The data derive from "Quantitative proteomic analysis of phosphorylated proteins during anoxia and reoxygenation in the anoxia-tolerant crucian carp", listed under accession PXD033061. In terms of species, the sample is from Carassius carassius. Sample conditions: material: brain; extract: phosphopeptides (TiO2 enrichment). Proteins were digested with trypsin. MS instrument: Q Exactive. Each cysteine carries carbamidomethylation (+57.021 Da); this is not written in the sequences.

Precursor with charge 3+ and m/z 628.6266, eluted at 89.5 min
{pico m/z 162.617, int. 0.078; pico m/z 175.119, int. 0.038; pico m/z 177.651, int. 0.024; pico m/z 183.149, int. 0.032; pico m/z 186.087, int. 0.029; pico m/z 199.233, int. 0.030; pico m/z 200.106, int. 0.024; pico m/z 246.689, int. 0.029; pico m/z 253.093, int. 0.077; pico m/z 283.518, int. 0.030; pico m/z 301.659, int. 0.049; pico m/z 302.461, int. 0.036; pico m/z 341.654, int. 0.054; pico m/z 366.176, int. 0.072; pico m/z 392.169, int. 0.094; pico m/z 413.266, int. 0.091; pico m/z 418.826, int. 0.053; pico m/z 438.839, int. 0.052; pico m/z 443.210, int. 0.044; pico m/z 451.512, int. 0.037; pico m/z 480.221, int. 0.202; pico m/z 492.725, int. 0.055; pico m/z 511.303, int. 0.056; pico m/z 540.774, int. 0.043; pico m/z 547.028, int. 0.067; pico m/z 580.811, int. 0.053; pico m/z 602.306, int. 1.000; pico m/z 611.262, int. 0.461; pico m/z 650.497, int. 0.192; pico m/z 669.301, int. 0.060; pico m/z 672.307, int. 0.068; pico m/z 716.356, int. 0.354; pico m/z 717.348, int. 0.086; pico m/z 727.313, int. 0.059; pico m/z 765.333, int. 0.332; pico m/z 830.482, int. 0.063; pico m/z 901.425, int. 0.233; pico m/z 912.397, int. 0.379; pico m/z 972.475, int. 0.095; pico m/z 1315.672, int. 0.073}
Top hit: DHINMPGFAGQNPLCGR
How sure: very high
PTMs: only the fixed ones | Elemental formula: C79H122N26O24S2 | Monoisotopic mass: 1882.8567 Da | Mass error: +0.7 ppm | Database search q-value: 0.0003 | Protein: Purine nucleoside phosphorylase (pnp6, A0A6P6RCZ9) | Neutral mass: 1882.858 Da | Stretches of unproven order: D1-H2, P6-G7, G10-Q11, P13-L14, C15-G16
Labelled peaks:
mz,ion
175.119,y1
186.087,GQ internal
253.093,b2
301.659,y5++
366.176,b3
392.169,y3
480.221,b4
602.306,y5
611.262,b5
716.356,y6
765.333,b7
901.425,y8
912.397,b8
972.475,y9